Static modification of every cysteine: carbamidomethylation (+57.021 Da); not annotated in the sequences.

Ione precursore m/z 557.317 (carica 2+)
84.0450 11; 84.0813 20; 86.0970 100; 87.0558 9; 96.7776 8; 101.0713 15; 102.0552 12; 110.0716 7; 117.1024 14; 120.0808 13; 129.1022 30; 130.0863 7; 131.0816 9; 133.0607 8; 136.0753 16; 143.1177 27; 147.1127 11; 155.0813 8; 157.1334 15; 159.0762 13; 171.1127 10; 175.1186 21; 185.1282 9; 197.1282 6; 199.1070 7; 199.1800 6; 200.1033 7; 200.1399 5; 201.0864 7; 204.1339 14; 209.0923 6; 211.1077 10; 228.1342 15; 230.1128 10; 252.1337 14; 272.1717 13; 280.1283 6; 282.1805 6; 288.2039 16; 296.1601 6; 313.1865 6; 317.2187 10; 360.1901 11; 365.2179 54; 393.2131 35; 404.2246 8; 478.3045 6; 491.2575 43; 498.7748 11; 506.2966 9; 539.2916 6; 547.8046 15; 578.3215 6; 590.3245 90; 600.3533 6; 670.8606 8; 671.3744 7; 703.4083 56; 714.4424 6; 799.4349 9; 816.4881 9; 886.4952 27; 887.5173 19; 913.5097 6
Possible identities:
1) EPALIVSGATR [99%]
Calculated mass: 1112.6190 Da | Share of listed intensity explained: 45% | Peptide ends: one end was not made by the enzyme | Residues the ladder does not order: E1-A3, G8-T10
Fragment ions: 175.1186 is y(1), 404.2246 is y(4), 491.2575 is y(5), 590.3245 is y(6), 703.4083 is y(7), 816.4881 is y(8), 209.0923 is b(2)-H2O, 280.1283 is b(3)-H2O, 393.2131 is b(4)-H2O, 506.2966 is b(5)-H2O, 102.0552 is a(1), 199.1070 is a(2), 157.1334 is internal AL-CO, 185.1282 is internal AL, 230.1128 is internal GAT, 282.1805 is internal PAL, 84.0450 is E-H2O immonium, 86.0970 is L/I immonium

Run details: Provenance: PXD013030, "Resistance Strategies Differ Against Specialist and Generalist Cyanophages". Sample conditions: organism: Synechococcus; treatment: cyanophage infection. The proteins were cleaved with trypsin. Precursors were fragmented using HCD; instrument: Q Exactive.